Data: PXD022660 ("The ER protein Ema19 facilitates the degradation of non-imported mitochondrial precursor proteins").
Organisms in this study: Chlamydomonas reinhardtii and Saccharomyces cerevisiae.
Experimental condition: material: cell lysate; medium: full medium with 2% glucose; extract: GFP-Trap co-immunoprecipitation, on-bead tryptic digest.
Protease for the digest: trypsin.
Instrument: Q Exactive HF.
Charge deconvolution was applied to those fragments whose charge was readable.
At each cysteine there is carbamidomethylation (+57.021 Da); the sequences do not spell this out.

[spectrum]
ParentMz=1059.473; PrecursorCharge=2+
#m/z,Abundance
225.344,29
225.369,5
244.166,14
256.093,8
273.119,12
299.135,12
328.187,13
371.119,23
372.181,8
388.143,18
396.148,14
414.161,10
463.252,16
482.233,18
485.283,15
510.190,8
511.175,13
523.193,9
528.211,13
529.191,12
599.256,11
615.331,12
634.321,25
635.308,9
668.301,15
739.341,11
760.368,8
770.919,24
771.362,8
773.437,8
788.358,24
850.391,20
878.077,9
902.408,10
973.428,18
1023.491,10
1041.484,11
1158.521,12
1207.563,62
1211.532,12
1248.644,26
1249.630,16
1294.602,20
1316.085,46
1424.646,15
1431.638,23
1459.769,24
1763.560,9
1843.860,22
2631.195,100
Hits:
1) WVGTCNELNAAYAADGYSR (prob. 0.90)
Formula: C91H132N26O31S; Calculated mass: 2116.9273 Da; Share of listed intensity explained: 10%; Backbone bonds with an ion: 6 of 18; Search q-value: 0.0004; Source protein: Transaminated amino acid decarboxylase (ARO10, Q06408); Location: 70-88; Neutral mass: 2116.931 Da; Order taken from the database: W1-L8, N9-A10, A14-D15, G16-R19
Fragment annotation: 973.428 (y9+) | 482.233 (y4+) | 668.301 (y6+) | 1158.521 (y11+) | 739.341 (y7+) | 902.408 (y8+)